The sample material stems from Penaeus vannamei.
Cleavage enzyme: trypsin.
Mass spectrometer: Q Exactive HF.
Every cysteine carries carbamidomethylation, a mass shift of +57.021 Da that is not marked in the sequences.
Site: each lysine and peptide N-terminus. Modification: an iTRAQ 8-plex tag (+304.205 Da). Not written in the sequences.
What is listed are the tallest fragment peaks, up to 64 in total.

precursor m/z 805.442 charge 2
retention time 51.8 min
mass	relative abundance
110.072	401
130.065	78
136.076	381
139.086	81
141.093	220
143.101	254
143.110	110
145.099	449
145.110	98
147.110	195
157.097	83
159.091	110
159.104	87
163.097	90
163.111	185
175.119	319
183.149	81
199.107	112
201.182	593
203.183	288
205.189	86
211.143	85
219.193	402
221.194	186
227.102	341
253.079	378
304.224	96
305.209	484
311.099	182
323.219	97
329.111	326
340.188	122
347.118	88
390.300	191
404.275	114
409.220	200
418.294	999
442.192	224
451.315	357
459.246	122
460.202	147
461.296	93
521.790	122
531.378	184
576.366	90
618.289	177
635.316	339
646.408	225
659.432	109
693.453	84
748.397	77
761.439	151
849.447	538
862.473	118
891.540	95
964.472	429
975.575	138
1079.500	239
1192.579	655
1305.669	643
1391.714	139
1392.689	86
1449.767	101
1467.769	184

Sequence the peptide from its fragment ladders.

Neutral precursor mass: 1608.869 Da, from m/z 805.442 at charge 2+.

Take water plus a proton (19.018) as the start and read the y series from the C-terminus:
y1 175.119: +156.101 = R
y3 409.220: +234.101 = a gap that may be A + Y, or F + S, or H + P (this step gives no order)
y5 635.316: +226.096 = a gap that may be E + P (this step gives no order)
y6 748.397: +113.081 = L/I
y7 849.447: +101.050 = T
y8 964.472: +115.025 = D
y9 1079.500: +115.028 = D
y10 1192.579: +113.079 = L/I
Gap between the last y ion and the whole peptide (MH+): 417.30 = L/I with the terminal +304.21

b ions read from the N-terminal end; the starting point is a proton (1.007):
b1 418.294: +417.287 = L/I with the terminal +304.21
b2 531.378: +113.084 = L/I
b3 646.408: +115.030 = D
b4 761.439: +115.031 = D
b5 862.473: +101.034 = T
b6 975.575: +113.102 = L/I

Putting the steps together: LLDDTL{226.096}{234.101}R. This is not a full sequence. Any L could be I.

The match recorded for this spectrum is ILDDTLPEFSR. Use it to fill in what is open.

226.096 Da is PE, whose residues add up to 226.095.
234.101 Da is FS, whose residues add up to 234.100.
The peptide's calculated mass is 1608.867 Da.

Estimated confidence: secure
What each peak is: y1 (175.119), int LPE (340.188), a1 (390.300), y3 (409.220), b1 (418.294), b2 (531.378), y5-NH3 (618.289), y5 (635.316), b3 (646.408), y6 (748.397), b4 (761.439), y7 (849.447), b5 (862.473), y8 (964.472), b6 (975.575), y9 (1079.500), y10 (1192.579)